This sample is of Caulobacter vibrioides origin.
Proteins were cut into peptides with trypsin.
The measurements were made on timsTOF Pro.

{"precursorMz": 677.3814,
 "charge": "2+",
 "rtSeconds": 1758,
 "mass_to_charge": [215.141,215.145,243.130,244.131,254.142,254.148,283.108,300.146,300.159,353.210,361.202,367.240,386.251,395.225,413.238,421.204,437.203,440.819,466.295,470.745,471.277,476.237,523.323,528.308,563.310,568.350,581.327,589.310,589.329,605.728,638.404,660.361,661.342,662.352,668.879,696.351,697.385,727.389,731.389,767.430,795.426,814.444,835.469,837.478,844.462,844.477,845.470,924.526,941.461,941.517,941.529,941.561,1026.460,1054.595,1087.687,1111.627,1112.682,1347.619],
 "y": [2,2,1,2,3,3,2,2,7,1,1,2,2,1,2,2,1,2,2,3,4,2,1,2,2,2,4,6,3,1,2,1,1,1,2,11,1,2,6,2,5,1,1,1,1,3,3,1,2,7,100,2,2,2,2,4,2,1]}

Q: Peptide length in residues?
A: Length: 13 residues.

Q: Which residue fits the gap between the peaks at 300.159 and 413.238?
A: Difference 113.079, in line with leucine or isoleucine (L/I) (residue mass 113.084).

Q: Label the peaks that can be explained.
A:
* 361.20 = y3
* 476.24 = y4
* 589.31 = y5
* 660.36 = y6
* 731.39 = y7
* 844.48 = y8
* 941.53 = y9
* 471.28 = y9++
* 1054.60 = y10
* 1111.63 = y11
* 243.13 = b2
* 300.16 = b3
* 413.24 = b4
* 395.23 = b4-H2O
* 215.14 = a2
* 668.88 = p-NH3++
* 581.33 = internal PLAALD

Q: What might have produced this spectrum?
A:
- ELGIPLAALDDVK (confidence 99%)